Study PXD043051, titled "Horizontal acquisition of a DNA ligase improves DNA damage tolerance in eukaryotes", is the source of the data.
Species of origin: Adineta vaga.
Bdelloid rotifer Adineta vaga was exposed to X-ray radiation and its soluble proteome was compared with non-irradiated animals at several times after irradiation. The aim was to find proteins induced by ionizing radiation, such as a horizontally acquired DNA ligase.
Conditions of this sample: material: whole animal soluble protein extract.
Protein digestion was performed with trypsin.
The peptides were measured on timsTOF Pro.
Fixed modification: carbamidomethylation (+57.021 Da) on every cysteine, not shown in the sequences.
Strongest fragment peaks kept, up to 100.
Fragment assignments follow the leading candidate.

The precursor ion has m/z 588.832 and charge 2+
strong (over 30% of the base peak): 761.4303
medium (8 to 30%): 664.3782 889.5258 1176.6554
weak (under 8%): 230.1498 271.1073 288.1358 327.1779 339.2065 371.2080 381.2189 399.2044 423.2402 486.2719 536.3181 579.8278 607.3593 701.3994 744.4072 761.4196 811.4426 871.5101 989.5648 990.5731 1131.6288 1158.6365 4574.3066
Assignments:
ion	m/z
internal-TK	230.1498
b(2)+	288.1358
y(7)++	381.2189
b(3)-NH3+	399.2044
internal-PGALF	486.2719
y(4)+	536.3181
precursor-H2O++	579.8278
y(5)+	607.3593
y(6)+	664.3782
y(7)-NH3+	744.4072
y(7)+	761.4303
y(8)-H2O+	871.5101
y(8)+	889.5258
y(9)+	990.5731
precursor+	1176.6554
Match: WTKPGALFTR [confident]
Monoisotopic mass: 1175.6451 Da
Matched intensity: 88%
Bond coverage: 6 of 9